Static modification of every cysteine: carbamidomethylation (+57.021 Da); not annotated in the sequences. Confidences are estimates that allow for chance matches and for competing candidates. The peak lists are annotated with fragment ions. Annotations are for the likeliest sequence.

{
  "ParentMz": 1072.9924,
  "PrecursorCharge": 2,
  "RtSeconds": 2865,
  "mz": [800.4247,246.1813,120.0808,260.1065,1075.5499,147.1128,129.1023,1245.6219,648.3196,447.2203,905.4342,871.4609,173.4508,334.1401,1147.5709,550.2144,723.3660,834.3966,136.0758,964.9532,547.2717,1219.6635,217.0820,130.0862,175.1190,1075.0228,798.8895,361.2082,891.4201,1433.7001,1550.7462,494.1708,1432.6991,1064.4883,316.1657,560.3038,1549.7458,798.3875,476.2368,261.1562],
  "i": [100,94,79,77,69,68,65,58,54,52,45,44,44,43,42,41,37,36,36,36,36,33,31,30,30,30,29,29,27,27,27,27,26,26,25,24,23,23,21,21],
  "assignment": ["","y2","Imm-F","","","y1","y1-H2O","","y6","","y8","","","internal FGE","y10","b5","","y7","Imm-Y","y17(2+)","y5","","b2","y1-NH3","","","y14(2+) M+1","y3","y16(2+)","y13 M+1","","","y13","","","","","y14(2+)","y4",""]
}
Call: TDFGEYGEVNKAWTADDVK, probability 0.99
Calculated monoisotopic mass: 2143.9698 Da
Matched intensity: 55%
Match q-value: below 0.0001

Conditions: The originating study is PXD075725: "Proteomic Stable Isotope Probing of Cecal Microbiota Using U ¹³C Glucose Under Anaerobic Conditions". Recorded for this sample: organism: mouse cecal microbiota; treatment: 100% U-13C glucose labelling; medium: deoxygenated M9 medium with 0.3 g/L sodium thioglycolate; setting: anaerobic incubation. The proteins underwent trypsin digestion. The spectra come from Orbitrap Fusion Lumos, and fragmentation was by HCD.